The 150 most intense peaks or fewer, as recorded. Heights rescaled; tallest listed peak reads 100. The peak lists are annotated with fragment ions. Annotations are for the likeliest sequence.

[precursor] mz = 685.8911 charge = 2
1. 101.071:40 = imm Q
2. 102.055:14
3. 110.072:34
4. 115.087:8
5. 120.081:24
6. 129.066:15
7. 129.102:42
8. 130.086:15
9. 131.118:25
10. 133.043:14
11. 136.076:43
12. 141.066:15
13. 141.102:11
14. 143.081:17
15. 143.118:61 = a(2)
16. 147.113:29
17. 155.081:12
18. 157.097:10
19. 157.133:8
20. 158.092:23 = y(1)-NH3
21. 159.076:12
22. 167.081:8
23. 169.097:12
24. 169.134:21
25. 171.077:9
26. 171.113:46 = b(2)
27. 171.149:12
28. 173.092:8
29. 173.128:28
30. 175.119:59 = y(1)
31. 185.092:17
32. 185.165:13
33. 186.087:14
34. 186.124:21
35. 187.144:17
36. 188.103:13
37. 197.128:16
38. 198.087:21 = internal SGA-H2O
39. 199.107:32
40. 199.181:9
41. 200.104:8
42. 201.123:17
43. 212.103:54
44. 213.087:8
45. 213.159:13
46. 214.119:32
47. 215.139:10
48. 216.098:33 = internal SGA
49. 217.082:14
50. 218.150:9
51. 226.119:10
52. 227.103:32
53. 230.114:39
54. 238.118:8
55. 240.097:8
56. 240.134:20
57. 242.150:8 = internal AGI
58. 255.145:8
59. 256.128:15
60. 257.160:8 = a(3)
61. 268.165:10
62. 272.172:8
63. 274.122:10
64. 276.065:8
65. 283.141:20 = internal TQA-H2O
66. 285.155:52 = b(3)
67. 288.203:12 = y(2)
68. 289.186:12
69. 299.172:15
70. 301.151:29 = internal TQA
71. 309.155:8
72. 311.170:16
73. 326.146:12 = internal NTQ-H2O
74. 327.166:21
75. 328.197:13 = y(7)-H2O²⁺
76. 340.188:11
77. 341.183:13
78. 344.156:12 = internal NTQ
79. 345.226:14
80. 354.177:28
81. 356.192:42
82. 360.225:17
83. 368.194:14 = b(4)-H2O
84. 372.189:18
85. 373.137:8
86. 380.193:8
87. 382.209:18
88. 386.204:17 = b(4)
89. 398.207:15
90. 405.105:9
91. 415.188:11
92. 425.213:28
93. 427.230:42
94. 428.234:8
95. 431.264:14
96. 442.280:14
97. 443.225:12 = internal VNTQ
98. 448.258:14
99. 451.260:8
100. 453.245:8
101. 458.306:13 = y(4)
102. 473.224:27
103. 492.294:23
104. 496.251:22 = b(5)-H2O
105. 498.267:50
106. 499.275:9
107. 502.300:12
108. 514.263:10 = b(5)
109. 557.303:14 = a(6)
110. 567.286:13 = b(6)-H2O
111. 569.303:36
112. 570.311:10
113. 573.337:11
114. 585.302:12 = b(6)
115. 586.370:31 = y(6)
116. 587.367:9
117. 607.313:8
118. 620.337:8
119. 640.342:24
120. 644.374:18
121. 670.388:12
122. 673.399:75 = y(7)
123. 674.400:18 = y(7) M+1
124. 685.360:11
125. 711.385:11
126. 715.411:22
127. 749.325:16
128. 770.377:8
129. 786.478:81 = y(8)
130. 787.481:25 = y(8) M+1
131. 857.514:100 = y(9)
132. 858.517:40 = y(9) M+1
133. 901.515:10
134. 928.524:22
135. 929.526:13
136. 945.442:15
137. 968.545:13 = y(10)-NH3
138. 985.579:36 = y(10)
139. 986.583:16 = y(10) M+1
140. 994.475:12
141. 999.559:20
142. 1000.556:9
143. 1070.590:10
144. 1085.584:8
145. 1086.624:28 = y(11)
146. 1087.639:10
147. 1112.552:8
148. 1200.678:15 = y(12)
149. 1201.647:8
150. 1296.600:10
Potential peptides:
1. AVNTQALSGAGILR, high, 99%
Molecular formula: C58H103N19O19 | Precursor mass error: -0.1 ppm | Intensity explained: 36% | From protein: Sorting nexin-2 (SNX2, O60749) | Protein positions: 270-283 | Organism: Homo sapiens
Probable second peptide in the scan: NALVSHLDGTTPVC(cam)EDIGR, charge 3, m/z 685.34; its peaks: 186.087 -> b(2), 299.172 -> b(3), 345.226 -> y(3), 749.325 -> y(6), 945.442 -> y(8)

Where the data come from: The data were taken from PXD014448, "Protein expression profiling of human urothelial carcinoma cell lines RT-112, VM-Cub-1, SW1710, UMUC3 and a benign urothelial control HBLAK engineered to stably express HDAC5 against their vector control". The sample derives from Homo sapiens. Conditions of this sample: strain: UM-UC-3; material: cultured cells; genotype: HDAC5 overexpression (lentiviral); health: urothelial carcinoma; medium: DMEM GlutaMAX with 10% fetal calf serum. The protein sample was treated with trypsin for digestion. Instrument used: Q Exactive. Fragmentation used: HCD.